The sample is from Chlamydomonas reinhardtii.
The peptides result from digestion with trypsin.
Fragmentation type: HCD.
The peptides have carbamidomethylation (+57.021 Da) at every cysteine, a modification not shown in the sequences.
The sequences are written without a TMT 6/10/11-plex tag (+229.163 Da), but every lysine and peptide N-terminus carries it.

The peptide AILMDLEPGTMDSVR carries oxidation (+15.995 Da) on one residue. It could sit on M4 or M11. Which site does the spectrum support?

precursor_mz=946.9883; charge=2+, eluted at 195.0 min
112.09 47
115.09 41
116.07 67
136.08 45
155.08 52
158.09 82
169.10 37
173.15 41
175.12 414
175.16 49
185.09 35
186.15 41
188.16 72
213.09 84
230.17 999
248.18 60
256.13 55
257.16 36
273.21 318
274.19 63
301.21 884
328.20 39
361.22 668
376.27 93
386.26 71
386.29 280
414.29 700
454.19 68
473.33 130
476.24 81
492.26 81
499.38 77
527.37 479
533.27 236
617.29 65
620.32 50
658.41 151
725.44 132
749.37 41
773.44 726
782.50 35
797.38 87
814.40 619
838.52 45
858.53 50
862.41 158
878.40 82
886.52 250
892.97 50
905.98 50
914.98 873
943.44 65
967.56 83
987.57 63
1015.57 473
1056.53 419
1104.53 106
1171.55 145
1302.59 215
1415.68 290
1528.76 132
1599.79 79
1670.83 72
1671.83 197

So it is M11: AILMDLEPGTM(ox)DSVR. Take b5 at 773.44, b6 at 886.52 and b7 at 1015.57: this evidence fits M11 and not M4.

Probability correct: 99%
Peak labels: Imm-R-NH3 112.09, internal PG 155.08, y1-NH3 158.09, y1 175.12, tag ion 230.17, internal PGT 256.13, y2-NH3 257.16, a1 273.21, y2 274.19, b1 301.21, y3 361.22, a2 386.29, b2 414.29, y4 476.24, a3 499.38, b3 527.37, b4 658.41, b5 773.44, y8-CH4SO 814.40, a6 858.53, y8 878.40, b6 886.52, p-CH4SO^2 914.98, y9-CH4SO 943.44, a7 987.57, b7 1015.57, y10-CH4SO 1056.53, y11-CH4SO 1171.55, y12-CH4SO 1302.59, y13-CH4SO 1415.68, y14-CH4SO 1528.76